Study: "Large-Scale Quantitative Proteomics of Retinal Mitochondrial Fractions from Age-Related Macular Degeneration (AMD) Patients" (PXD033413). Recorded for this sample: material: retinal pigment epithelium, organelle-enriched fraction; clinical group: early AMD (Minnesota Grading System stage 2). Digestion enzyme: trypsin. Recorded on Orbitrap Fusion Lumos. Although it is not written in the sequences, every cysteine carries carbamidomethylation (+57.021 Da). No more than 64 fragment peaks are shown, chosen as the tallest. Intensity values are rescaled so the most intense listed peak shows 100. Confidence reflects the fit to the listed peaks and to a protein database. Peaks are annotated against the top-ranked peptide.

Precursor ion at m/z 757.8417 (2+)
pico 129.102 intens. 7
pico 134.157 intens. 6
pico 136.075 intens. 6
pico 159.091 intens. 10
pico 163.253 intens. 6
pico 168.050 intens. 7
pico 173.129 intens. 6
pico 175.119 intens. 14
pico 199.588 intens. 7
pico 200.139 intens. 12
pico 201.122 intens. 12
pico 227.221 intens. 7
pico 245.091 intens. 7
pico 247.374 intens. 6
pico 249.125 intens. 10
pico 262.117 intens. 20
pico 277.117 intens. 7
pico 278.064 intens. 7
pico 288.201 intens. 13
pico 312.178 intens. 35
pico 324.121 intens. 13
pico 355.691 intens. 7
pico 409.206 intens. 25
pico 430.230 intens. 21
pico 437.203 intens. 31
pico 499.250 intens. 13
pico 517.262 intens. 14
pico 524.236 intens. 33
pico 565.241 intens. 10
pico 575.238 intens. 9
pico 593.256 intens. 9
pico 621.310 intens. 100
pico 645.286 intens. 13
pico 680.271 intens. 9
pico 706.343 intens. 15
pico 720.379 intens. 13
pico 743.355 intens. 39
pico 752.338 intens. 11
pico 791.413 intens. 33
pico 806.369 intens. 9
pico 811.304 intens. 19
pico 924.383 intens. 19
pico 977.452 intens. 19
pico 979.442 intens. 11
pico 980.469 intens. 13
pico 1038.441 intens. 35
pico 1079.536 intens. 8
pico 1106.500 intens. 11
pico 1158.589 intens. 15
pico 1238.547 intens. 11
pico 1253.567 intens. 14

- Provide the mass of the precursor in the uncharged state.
  Using (m/z − 1.00728) × 2, the mass is 1513.669 Da.

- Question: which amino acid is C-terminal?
  That is lysine (K).

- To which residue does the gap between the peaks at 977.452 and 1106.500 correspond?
  gap=129.048; residue=glutamate (E); residue mass=129.043

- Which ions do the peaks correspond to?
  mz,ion
743.355,y7
437.203,y8-NH3 2+
430.230,y4
262.117,b2
977.452,y9
517.262,y5
1253.567,y11
499.250,y5-H2O
1106.500,y10
129.102,y1-H2O
245.091,b2-NH3

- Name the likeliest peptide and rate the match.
  - FNFESFPESPGEK [high, 99%]

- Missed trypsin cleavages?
  None.

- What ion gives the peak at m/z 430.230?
  The m/z 430.230 peak is y4, meaning the last 4 residues (PGEK), charge 1+.